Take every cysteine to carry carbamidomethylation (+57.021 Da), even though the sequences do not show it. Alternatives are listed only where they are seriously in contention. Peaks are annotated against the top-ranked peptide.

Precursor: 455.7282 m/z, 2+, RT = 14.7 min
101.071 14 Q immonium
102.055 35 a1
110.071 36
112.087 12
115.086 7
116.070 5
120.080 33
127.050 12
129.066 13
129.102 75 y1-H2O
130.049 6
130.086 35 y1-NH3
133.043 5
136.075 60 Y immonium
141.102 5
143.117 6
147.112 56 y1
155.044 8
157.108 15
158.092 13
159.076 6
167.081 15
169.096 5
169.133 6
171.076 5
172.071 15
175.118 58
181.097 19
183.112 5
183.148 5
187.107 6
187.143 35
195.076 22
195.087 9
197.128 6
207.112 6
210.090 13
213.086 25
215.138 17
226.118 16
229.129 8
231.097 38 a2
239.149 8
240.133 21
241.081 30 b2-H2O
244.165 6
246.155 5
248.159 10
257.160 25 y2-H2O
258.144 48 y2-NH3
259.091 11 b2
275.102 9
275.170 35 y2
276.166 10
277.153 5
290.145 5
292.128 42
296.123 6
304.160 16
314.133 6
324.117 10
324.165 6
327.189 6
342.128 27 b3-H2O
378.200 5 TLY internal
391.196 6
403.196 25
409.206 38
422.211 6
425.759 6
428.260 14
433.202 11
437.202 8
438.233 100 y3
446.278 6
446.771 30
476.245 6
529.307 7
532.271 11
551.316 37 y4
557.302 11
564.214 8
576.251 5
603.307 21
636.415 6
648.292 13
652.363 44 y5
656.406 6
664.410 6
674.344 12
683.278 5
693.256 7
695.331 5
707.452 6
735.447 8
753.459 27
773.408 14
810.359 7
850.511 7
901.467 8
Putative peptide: EETLYQK
P(correct): 0.99
Runners-up: none
Modified residues: none
Formula: C40H63N9O15
Theoretical neutral mass: 909.4444 Da
Precursor mass error: -2.8 ppm
Cleavages seen: 5 of 6
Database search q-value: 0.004
From protein: Fructose-bisphosphate aldolase (LOC116288771, A0A6P8H7K2)
Protein positions: 78-84
Precursor neutral mass: 909.442 Da
Order not fixed by the main ion series: none

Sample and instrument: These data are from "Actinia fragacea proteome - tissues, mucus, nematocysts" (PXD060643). Taxon: Actinia fragacea. Proteome survey of the sea anemone Actinia fragacea, comparing the venomous nematocyst extract with four tissues (acrorhagi, tentacles, mesenteric filaments, column) and mucus secretion. Nematocysts were isolated from pooled tentacles of specimen batches, and tissues and mucus were dissected from three specimens, to catalogue toxins, antimicrobial peptides and other bioactive proteins. Sample details: extract: SDT buffer protein extract, trypsin digest. enzyme=trypsin. Recorded with HCD fragmentation (instrument: Q Exactive HF).